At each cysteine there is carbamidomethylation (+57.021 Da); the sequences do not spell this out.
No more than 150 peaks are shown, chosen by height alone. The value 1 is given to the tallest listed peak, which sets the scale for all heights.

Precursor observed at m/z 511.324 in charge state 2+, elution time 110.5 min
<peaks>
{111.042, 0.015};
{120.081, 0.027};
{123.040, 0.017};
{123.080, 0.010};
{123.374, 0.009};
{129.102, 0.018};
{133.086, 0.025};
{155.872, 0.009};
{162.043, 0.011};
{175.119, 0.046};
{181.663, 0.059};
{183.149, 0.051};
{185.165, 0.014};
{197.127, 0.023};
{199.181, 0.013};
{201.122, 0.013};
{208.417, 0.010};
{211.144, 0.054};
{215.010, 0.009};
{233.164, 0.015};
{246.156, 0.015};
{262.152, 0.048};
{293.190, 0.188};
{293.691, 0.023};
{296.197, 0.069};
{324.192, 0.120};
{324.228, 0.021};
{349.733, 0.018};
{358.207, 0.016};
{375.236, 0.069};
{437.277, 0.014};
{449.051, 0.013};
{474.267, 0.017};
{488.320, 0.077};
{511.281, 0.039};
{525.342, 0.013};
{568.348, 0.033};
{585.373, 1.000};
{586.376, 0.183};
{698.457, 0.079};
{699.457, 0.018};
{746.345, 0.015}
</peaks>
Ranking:
#1 (-17.03)-QLVLPLISR | near certain
Modified residues: cyclisation to pyroglutamate on the N-terminus | Elemental formula: C48H84N12O12 | Monoisotopic mass: 1020.6332 Da | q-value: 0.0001 | Source protein: Osmosensory protein A (OprA, O33361) | Order not fixed by the main ion series: Q1-V3
Identified fragments: y1 +R 175.119; y2 +S 262.152; y3 +I 375.236; y4 +L 488.320; y5 +P 585.373; y5^2 293.190; y6 +L 698.457; y6^2 349.733; b3 +(-17.03)-QLV 324.192; b4 +L 437.277; y3-NH3 358.207; y5-NH3 568.348; a2 197.127; a3 296.197; LP-CO internal 183.149; IS internal 201.122; LP internal 211.144; LPL internal 324.228; y5^2+i 293.691; y5+i 586.376; y6+i 699.457

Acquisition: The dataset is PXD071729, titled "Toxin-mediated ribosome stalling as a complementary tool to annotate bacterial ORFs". organism=Mycobacterium tuberculosis H37Rv. Cleaved with trypsin. Data were collected on Orbitrap Eclipse.